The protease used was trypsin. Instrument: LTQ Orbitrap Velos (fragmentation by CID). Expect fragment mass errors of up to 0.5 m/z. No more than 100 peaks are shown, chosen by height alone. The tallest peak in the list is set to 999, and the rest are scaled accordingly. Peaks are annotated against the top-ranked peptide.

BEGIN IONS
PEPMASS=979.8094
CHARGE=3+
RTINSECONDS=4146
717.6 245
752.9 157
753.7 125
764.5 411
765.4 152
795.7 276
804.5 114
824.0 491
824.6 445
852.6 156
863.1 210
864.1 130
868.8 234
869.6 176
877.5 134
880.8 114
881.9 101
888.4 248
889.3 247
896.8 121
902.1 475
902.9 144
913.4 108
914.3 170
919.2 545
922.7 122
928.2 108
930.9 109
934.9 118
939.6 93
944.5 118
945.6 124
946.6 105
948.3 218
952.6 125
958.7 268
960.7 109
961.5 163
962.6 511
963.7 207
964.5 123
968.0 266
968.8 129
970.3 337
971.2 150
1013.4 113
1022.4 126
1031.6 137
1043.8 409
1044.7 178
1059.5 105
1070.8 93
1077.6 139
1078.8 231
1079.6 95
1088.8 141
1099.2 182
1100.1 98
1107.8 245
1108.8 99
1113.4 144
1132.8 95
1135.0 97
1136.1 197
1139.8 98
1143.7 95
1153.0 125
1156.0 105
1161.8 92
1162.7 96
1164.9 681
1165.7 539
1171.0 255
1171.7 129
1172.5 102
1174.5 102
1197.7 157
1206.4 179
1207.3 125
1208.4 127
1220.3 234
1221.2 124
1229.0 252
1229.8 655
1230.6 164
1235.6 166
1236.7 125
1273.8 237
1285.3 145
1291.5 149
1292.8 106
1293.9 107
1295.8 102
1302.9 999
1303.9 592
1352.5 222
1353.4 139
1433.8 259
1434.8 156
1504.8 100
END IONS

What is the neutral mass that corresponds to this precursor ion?
First m/z − 1.00728, then × 3: 2936.406 Da.

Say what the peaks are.
764.5 [y_6]; 877.5 [y_7]; 1077.6 [y_9]; 1235.6 [y_11]; 1433.8 [y_13]; 717.6 [y_13 2+]; 795.7 [y_14 2+]; 824.0 [y_15 2+]; 888.4 [y_16 2+]; 970.3 [y_17 2+]; 1043.8 [y_18 2+]; 1107.8 [y_19 2+]; 1164.9 [y_20 2+]; 1302.9 [y_22 2+]; 902.1 [y_23 3+]; 1291.5 [b_10]; 1504.8 [b_12]; 752.9 [b_12 2+]; 930.9 [b_16 2+]; 765.4 [y_6 13C]; 1236.7 [y_11 13C]; 1434.8 [y_13 13C]

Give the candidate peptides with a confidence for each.
SFVFENQM[Oxidation]YEGRPTGTVTIFLDDVR
ID confidence: 99%

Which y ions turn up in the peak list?
y6, y7, y9, y11, y13, y14, y15, y16, y17, y18, y19, y20, y22 and y23.

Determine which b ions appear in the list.
b10, b12 and b16.

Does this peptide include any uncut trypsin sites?
Zero missed sites.